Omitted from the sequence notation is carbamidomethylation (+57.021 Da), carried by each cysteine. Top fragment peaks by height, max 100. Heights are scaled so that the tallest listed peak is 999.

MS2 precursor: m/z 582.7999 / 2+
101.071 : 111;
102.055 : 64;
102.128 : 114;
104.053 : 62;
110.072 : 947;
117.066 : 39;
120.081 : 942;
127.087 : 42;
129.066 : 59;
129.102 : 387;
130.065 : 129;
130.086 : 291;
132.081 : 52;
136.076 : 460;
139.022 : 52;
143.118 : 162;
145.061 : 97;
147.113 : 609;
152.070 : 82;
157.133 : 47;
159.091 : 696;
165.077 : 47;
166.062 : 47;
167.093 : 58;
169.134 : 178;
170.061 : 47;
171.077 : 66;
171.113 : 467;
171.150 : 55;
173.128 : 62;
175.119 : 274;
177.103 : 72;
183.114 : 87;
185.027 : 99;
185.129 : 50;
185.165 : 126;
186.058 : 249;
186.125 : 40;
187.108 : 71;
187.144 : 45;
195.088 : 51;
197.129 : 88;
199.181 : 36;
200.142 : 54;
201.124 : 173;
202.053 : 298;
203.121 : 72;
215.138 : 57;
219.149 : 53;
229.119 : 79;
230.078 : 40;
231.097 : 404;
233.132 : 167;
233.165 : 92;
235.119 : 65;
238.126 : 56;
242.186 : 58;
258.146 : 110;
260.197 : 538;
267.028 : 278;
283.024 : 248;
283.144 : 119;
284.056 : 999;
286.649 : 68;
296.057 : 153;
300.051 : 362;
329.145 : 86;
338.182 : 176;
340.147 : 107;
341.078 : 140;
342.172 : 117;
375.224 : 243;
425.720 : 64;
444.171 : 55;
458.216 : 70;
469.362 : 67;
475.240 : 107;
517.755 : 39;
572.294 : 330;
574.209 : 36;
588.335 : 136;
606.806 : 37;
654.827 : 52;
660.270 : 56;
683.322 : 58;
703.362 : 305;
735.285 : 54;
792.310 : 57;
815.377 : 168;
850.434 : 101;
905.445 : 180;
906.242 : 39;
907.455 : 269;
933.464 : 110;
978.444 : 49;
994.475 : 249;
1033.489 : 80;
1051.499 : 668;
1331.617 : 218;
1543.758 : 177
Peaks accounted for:
- 120.081: Imm-F
- 1051.499: y10
- 147.113: y1
- 260.197: y2
- 171.113: b2
- 129.102: y1-18
- 703.362: y6
- 130.086: y1-17
- 907.455: y8
- 994.475: y9
- 375.224: y3
- 143.118: a2
- 588.335: y5
- 258.146: b3
- 850.434: y7
- 329.145: internal-DNV
- 1033.489: y10-18
- 425.720: y7^2
- 242.186: y2-18
- 444.171: internal-DNVD
Candidate sequences: {"IGSGFDNVDIK": 0.99}
Modified residues: none
Monoisotopic mass: 1163.5823 Da
Intensity explained: 34%
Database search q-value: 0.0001
Protein: C-terminal-binding protein 1 isoform X1 (ctbp1l, A0A8M2BKF1)
Location: 153-163
Residues whose order the peaks leave open: N7-V8

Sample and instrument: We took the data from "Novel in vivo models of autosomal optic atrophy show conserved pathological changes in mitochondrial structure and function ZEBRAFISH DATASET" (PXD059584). Derived from Danio rerio. Recorded for this sample: material: larval heads. The sample was digested using trypsin. Mass spectrometer used: Q Exactive. Fragments with a clear isotope pattern were recalculated as singly charged ions.